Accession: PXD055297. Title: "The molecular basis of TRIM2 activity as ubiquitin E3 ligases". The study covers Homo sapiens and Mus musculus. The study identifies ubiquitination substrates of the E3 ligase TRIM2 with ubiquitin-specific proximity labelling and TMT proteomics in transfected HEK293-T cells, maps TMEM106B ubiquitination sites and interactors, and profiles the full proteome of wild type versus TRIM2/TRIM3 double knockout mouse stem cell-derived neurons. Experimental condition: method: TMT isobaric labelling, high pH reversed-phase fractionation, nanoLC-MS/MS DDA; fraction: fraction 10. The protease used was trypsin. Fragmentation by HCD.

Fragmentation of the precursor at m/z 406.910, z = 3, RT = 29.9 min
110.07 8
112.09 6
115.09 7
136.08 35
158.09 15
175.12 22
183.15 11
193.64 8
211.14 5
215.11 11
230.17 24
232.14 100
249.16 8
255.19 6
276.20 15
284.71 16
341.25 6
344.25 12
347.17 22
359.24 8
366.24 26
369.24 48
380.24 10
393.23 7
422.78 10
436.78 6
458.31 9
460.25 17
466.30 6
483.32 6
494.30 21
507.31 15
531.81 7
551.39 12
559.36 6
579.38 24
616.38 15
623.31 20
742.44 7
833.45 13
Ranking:
#1 [TMT6plex]-RPIYIDGR, probability 99%
Modifications: a TMT 6/10/11-plex tag on the N-terminus; Calculated mass: 1217.7083 Da; Bond coverage: 7 of 7; Precursor neutral mass: 1217.708 Da; Residues whose order the peaks leave open: none
Assignments:
112.09 imm. R-NH3
136.08 imm. Y
158.09 y1-NH3
175.12 y1
183.15 int PI-CO
193.64 b1²⁺
211.14 int PI
215.11 y2-NH3
230.17 intact tag
232.14 y2
347.17 y3
380.24 b4²⁺
436.78 b5²⁺
460.25 y4
466.30 b2-NH3
483.32 b2
494.30 b6²⁺
579.38 b3-NH3
623.31 y5
742.44 b4-NH3
833.45 y7